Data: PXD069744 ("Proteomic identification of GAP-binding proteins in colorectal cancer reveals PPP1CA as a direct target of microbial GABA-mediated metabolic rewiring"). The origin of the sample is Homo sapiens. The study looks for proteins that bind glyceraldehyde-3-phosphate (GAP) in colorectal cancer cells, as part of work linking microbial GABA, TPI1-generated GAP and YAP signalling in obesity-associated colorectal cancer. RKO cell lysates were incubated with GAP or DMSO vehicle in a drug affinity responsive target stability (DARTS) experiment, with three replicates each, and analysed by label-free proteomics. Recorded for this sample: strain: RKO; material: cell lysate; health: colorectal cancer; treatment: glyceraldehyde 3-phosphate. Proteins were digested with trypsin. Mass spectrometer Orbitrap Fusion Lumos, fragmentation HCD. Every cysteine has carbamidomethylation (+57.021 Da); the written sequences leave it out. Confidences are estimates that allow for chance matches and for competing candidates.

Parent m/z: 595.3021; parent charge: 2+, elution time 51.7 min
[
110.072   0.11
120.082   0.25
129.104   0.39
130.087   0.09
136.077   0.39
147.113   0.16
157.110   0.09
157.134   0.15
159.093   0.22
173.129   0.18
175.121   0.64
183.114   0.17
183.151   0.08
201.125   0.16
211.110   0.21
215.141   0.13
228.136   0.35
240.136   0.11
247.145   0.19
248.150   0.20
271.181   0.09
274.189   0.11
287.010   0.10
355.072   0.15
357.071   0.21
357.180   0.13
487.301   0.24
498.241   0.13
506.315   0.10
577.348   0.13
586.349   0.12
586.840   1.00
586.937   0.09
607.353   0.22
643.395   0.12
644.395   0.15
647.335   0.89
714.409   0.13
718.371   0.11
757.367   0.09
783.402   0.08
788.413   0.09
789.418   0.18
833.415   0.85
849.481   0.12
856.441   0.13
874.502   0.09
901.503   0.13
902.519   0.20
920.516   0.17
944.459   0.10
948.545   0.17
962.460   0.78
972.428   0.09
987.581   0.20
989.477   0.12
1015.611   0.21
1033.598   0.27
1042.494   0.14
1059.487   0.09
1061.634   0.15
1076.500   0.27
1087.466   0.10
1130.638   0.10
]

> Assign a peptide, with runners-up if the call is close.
{"LNQ[+0.9840]WCNVVR": "very likely"}

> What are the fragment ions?
157.110  y(1)-H2O
159.093  imm W
175.121  y(1)
211.110  b(2)-NH3
228.136  b(2)
274.189  y(2)
357.180  b(3)
487.301  y(4)
647.335  y(5)
833.415  y(6)
962.460  y(7)
1059.487  y(8)-NH3
1076.500  y(8)

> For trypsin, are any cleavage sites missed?
None.

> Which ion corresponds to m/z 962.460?
The annotation at m/z 962.460 is y(7), which stands for the last 7 residues (QWCNVVR), charge 1+.